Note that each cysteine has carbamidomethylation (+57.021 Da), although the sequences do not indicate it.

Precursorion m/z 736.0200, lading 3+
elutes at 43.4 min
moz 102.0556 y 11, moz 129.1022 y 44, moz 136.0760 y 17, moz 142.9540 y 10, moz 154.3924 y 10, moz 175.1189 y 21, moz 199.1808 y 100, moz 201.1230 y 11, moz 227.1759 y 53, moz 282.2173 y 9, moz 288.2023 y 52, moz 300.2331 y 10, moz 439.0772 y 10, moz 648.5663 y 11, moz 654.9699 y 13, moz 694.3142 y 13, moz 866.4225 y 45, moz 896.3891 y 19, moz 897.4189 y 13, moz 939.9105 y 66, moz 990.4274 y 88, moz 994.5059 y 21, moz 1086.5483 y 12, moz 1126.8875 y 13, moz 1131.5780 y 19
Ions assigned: y1 +R at 175.1189; y2 +L at 288.2023; y7 at 866.4225; y8 +K at 994.5059; y9 +H at 1131.5780; y15++ at 896.3891; y16++ +S at 939.9105; y17++ +T at 990.4274; b2 +LL at 227.1759; a2 at 199.1808; a3 at 300.2331; E immonium at 102.0556
Proposed sequence: LLTSGCQEGEHKACFAELR
Assignment confidence: 90%
Modifications: only the fixed ones; Molecular formula: C92H148N28O31S2; Error: +3.4 ppm; Matched intensity: 73%; From protein: 2'-5'-oligoadenylate synthase 3 (OAS3, Q9Y6K5); Residues: 569-587; Organism: Homo sapiens; Neutral mass: 2205.038 Da; Order not fixed by the main ion series: G5-E10, A13-E17

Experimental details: Sample origin: Homo sapiens. Sample conditions: material: peripheral blood mononuclear cells; treatment: inflammatory stimulation plus dexamethasone; extract: nuclear proteins; method: Q Exactive LC-MS/MS. The digesting enzyme was trypsin. Fragmentation method: HCD.